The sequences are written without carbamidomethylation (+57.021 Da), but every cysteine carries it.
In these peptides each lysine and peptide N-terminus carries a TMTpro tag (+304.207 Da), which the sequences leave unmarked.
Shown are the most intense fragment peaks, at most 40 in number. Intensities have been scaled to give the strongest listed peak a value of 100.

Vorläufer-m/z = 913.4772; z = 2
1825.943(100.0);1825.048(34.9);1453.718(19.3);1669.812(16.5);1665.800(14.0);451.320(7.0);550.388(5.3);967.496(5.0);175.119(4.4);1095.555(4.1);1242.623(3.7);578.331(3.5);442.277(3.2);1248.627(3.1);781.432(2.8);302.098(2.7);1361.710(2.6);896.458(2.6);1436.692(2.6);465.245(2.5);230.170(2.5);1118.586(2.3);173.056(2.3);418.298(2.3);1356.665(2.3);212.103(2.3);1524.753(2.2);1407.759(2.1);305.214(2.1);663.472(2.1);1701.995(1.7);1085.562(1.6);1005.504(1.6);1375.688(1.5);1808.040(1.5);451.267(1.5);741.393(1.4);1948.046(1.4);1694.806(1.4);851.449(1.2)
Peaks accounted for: y1 175.119 | y3 451.267 | y8 1085.562 | y9 1248.627 | y10 1361.710 | b1 465.245 | b2 578.331 | b3 741.393 | b5 1005.504 | b6 1118.586 | b8 1375.688 | y7-NH3 967.496 | parent 1825.943 | tag ion 305.214
Match: CIYTYIQELYR - highly likely
Chemical formula: C78[13C]7H129N17[15N]2O23S | Precursor error: -0.4 ppm | Share of listed intensity explained: 48% | Backbone bonds with an ion: 7 of 10 | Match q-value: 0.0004 | Protein: Smoothelin-like protein 1 (SMTNL1, A0A9F5MW76) | Neutral mass: 1824.940 Da | Order taken from the database: T4-Y5, Q7-E8, L9-Y10

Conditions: This one is from Python bivittatus. Sample conditions: material: heart ventricle tissue; mixed: pooled feeding timepoints (TMT multiplex). Protease: trypsin. Acquired on Q Exactive HF-X. Fragment peaks have been charge-reduced to 1+ wherever their charge could be determined.